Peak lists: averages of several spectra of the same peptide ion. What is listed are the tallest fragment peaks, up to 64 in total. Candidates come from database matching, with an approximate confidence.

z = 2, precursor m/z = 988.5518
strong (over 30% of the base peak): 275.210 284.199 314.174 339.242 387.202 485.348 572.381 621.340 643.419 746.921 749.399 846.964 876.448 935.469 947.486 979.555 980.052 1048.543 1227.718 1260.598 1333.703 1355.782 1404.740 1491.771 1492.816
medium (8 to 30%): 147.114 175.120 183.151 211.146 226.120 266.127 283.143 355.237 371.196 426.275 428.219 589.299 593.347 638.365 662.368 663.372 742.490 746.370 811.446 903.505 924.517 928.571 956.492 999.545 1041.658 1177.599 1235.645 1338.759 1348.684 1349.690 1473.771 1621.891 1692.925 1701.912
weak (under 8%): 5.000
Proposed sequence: GLIAEHQGELWVASPLKK
ID confidence: 0.99
Chemical formula: C91H146N24O25; Share of listed intensity explained: 71%; Backbone bonds with an ion: 14 of 17; Source protein: Nitrite reductase (NADH) small subunit (nirD, P0A9I8)
Explained peaks: 147.114 -> y1, 183.151 -> int. PL-CO, 211.146 -> int. PL, 266.127 -> int. HQ, 275.210 -> y2, 284.199 -> b3, 314.174 -> int. IAE, 339.242 -> int. PLK, 355.237 -> b4, 426.275 -> int. SPLK, 428.219 -> int. QGEL, 485.348 -> y4, 572.381 -> y5, 593.347 -> a6, 621.340 -> b6, 643.419 -> y6, 742.490 -> y7, 746.921 -> y13++, 749.399 -> b7, 811.446 -> y14++, 846.964 -> y15++, 903.505 -> y16++, 928.571 -> y8, 935.469 -> b9, 979.555 -> p-H2O++, 980.052 -> p-NH3++, 1041.658 -> y9, 1048.543 -> b10, 1227.718 -> y11, 1333.703 -> b12, 1338.759 -> y12-NH3, 1355.782 -> y12, 1404.740 -> b13, 1473.771 -> b14-H2O, 1491.771 -> b14, 1621.891 -> y14, 1692.925 -> y15, 1701.912 -> b16

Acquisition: The biological material was derived from Escherichia coli. Ion dissociation was performed by HCD.